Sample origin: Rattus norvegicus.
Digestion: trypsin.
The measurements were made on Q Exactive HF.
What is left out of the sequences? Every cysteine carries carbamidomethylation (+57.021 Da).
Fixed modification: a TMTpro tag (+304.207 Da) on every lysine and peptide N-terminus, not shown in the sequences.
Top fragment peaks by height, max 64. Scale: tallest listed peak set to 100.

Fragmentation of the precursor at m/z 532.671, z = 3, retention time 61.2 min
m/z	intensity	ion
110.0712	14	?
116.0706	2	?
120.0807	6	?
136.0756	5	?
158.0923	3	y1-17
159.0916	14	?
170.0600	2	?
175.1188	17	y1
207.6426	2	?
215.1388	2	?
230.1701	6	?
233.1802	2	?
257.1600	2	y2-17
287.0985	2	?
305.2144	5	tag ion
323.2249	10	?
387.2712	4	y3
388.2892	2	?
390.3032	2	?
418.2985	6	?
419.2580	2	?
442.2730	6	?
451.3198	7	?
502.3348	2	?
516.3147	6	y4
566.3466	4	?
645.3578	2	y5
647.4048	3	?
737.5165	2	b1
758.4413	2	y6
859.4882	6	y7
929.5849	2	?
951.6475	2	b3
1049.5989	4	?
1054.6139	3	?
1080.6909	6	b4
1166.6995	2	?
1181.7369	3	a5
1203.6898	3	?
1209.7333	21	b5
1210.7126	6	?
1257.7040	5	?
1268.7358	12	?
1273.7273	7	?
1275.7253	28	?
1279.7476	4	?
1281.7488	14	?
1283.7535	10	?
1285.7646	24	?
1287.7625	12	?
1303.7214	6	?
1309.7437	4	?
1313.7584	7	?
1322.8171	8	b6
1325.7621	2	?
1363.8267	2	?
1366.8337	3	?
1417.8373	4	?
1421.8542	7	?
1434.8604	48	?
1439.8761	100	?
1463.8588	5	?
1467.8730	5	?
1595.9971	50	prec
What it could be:
#1 KTLEEIVR (0.90)
Molecular formula: C59[13C]14H128N14[15N]4O20 | Theoretical neutral mass: 1594.9903 Da | Share of listed intensity explained: 25% | Backbone bonds with an ion: 7 of 7 | From protein: Type II inositol 1,4,5-trisphosphate 5-phosphatase (Inpp5b, D4A2N2) | Species: Rattus norvegicus | Precursor neutral mass: 1594.991 Da